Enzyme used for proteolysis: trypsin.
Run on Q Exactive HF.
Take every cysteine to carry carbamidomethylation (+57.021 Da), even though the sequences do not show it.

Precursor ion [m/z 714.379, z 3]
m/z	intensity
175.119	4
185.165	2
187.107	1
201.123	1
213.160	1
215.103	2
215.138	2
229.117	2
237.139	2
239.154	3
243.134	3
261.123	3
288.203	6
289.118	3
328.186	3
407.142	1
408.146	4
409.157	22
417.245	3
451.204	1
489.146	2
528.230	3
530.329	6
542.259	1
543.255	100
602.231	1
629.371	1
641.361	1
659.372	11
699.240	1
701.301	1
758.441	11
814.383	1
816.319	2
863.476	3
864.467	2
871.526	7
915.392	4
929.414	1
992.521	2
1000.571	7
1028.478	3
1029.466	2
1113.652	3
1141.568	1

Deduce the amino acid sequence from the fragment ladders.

Precursor (3+) at m/z 714.379: neutral mass 2140.115 Da.

y series from the C-terminal end, starting value H2O + H+ (19.018):
y1 175.119: +156.101 = R
y2 288.203: +113.084 = L/I
y3 417.245: +129.042 = E
y4 530.329: +113.084 = L/I
y5 659.372: +129.043 = E
y6 758.441: +99.069 = V
y7 871.526: +113.085 = L/I
y8 1000.571: +129.045 = E
y9 1113.652: +113.081 = L/I
Gap between the last y ion and the whole peptide (MH+): 1027.47 = an unresolved gap

The b-ion series, read from the N-terminus, with a start of 1.007 (one proton):
b2 215.103: +214.096 = possibly D + V
b3 328.186: +113.083 = L/I
b? 915.392: +587.206 = an unresolved gap
b? 1028.478: +113.086 = L/I
b? 1141.568: +113.090 = L/I

Sequence with mass gaps: [214.096 Da]L[587.206 Da]LLELVELELR. Read L as L or I.

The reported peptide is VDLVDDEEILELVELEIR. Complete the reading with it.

214.096 = VD (calculated 214.095)
587.206 = VDDEE (calculated 587.207)
Calculated mass 2140.115 Da; observed 2140.115 Da.

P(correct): 99%
Fragment ions: y5 (659.37), y6 (758.44), y7 (871.53), y8 (1000.57), y4 (530.33), y2 (288.20), b8 (915.39), y1 (175.12), b3 (328.19), y3 (417.25), y9 (1113.65), b9 (1028.48), b2 (215.10), internal DDEE (489.15), y5-H2O (641.36), b10 (1141.57), a2 (187.11)